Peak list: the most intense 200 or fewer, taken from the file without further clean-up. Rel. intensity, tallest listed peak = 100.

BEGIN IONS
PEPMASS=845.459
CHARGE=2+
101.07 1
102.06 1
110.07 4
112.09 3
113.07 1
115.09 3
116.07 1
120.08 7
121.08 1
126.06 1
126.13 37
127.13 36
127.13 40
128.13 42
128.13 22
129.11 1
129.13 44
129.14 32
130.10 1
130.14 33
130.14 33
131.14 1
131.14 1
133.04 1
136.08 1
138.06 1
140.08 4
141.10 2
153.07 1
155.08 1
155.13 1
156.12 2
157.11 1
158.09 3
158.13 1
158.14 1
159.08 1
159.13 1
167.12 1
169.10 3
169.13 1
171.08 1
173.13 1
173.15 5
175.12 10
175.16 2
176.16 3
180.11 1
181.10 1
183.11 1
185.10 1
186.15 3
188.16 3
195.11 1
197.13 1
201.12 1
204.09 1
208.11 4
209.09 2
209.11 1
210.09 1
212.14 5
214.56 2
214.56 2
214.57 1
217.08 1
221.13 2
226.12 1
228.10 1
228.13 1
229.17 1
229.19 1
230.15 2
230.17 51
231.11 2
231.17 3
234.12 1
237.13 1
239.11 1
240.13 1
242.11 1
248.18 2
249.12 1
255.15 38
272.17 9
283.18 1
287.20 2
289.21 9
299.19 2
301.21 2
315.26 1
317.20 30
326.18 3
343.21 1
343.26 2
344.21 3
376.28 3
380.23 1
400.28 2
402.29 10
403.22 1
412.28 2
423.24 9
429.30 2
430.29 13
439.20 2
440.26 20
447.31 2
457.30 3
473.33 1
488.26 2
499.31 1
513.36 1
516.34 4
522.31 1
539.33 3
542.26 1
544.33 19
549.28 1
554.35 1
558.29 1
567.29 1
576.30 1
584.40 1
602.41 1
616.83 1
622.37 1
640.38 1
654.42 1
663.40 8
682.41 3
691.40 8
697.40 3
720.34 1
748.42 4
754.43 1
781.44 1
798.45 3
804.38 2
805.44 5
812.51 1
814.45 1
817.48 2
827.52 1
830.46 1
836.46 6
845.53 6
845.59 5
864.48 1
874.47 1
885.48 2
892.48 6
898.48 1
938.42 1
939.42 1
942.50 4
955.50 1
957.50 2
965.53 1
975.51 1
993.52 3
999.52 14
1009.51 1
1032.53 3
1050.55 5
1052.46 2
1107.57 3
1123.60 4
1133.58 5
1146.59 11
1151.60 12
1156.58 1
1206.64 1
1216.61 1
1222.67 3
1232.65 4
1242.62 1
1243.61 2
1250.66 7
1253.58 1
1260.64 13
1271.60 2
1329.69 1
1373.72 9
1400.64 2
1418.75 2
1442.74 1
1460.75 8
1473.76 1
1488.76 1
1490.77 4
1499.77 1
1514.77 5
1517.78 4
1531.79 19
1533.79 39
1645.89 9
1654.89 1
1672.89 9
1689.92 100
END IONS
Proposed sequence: [TMT6plex]-SLNFGGSTGTVPAPR
Estimated probability: 0.99
PTMs: a TMT 6/10/11-plex tag on the N-terminus; Chemical formula: C71[13C]4H121N20[15N]O23; Matched intensity: 76%; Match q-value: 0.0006; Protein match: S phase cyclin A-associated protein in the endoplasmic reticulum (SCAPER, Q9BY12); Species: Homo sapiens; Observed mass: 1688.903 Da
Fragment ions: p = 1689.92, whole tag = 230.17, reporter ion = 129.13, reporter ion = 128.13, reporter ion = 127.13, y2-NH3 = 255.15, reporter ion = 126.13, reporter ion = 127.13, reporter ion = 130.14, reporter ion = 130.14, reporter ion = 129.14, b1 = 317.20, reporter ion = 128.13, y4 = 440.26, b3 = 544.33, y11 = 999.52, b2 = 430.29, y13 = 1260.64, b10 = 1151.60, y12 = 1146.59, y1 = 175.12, a2 = 402.29, a1 = 289.21, y2 = 272.17, y4-NH3 = 423.24, y14 = 1373.72, a4 = 663.40, b4 = 691.40, b11 = 1250.66, imm F = 120.08, p-H2O²⁺ = 836.46, b7 = 892.48, b6 = 805.44, b10-H2O = 1133.58, b9 = 1050.55, y10 = 942.50, b5 = 748.42, a3 = 516.34, b11-H2O = 1232.65, a10 = 1123.60, y5 = 539.33, y8 = 798.45, internal-PA = 169.10, y7 = 697.40, whole tag+i = 231.17, y1-NH3 = 158.09, imm R-NH3 = 112.09, b8 = 993.52, b9-H2O = 1032.53, a11 = 1222.67, y3-NH3 = 326.18, y13-NH3 = 1243.61, y9 = 885.48, internal-PA-CO = 141.10, b2-H2O = 412.28, b13 = 1418.75, reporter ion = 131.14, reporter ion = 131.14, y3 = 343.21, internal-VP = 197.13, a7 = 864.48, internal-TV = 201.12, y1-H2O = 157.11, internal-LN = 228.13, internal-TV-CO = 173.13, imm R = 129.11, internal-TV-H2O = 183.11, y6 = 640.38, b7-H2O = 874.47, internal-TG = 159.08, y5-NH3 = 522.31, imm F+i = 121.08, a8 = 965.53, y6-H2O = 622.37, b8-H2O = 975.51, y13-H2O = 1242.62, internal-VP-CO = 169.13

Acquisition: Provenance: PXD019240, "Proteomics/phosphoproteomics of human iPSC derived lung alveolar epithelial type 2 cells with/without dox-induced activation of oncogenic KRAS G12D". The analysed material came from Homo sapiens. Experimental condition: strain: iPSC line with NKX2-1 GFP and SFTPC tdTomato reporters; material: iPSC-derived alveolar epithelial type 2 cells; genotype: doxycycline-inducible KRAS G12D in AAVS1; extract: whole proteome; tmt mix: doxycycline vs vehicle. Digestion was done with trypsin. The peptides were measured on Q Exactive HF-X. Where isotope peaks gave a fragment's charge, it was converted to its singly charged m/z.